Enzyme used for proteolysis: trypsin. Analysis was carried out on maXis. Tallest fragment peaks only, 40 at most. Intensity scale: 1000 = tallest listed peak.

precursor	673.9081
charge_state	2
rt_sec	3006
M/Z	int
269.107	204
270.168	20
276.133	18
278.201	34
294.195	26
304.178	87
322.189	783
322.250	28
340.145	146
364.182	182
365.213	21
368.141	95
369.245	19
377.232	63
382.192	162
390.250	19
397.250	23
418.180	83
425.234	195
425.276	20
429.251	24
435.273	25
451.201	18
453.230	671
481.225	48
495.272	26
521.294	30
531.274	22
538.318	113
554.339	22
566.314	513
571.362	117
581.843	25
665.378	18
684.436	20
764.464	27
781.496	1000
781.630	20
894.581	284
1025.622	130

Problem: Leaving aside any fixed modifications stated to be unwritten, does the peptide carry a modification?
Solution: No.

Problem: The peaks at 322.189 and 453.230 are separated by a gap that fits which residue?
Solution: Measured gap 131.041 versus residue mass 131.040: a match to methionine (M).

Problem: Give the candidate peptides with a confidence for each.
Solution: IAHMLPLPSVLR
Reliability: 99%

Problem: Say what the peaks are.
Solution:
781.496  y7
322.189  b3
453.230  b4
566.314  b5
894.581  y8
269.107  int(HM)
425.234  a4
382.192  int(HML)
340.145  int(AHM)
1025.622  y9
571.362  y5
538.318  a5
304.178  b3-H2O
764.464  y7-NH3
294.195  a3
581.843  y10^2+
684.436  y6

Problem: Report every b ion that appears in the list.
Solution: b3, b4 and b5.

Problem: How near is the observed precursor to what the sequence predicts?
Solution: Theoretical m/z = 673.9025, thus error = +8.3 ppm.